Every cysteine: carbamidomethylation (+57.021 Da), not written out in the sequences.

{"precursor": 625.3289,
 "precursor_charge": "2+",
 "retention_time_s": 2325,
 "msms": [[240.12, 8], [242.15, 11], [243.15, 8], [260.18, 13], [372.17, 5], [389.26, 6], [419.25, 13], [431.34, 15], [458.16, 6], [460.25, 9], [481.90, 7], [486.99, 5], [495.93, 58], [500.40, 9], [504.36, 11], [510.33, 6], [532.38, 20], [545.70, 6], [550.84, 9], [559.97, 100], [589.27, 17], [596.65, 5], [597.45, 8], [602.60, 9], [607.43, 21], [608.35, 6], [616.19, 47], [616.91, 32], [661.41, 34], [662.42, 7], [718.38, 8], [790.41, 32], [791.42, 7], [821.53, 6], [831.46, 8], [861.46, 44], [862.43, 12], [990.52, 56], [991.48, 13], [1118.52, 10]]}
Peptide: RYVLEEAEQL, probability 0.99
Elemental formula: C55H88N14O19
Monoisotopic mass: 1248.6350 Da
Error: +6.6 ppm
Intensity explained: 79%
Backbone bonds with an ion: 7 of 9
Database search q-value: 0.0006
Neutral mass: 1248.643 Da
Stretches of unproven order: R1-V3
Ion assignments: y2-H2O at 242.15; y2 at 260.18; y3-NH3 at 372.17; y3 at 389.26; b3 at 419.25; b7++ at 431.34; y4 at 460.25; b8++ at 495.93; a4 at 504.36; b4 at 532.38; b9++ at 559.97; y5 at 589.27; p-H2O++ at 616.19; b5 at 661.41; b5 M+1 at 662.42; y6 at 718.38; b6 at 790.41; b6 M+1 at 791.42; y7 at 831.46; b7 at 861.46; b7 M+1 at 862.43; b8 at 990.52; b8 M+1 at 991.48; b9 at 1118.52

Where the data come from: Data were collected with CID fragmentation on Orbitrap Fusion ETD. The fragment scans are low resolution (about ±0.5 m/z). Origin: chemical peptide synthesis.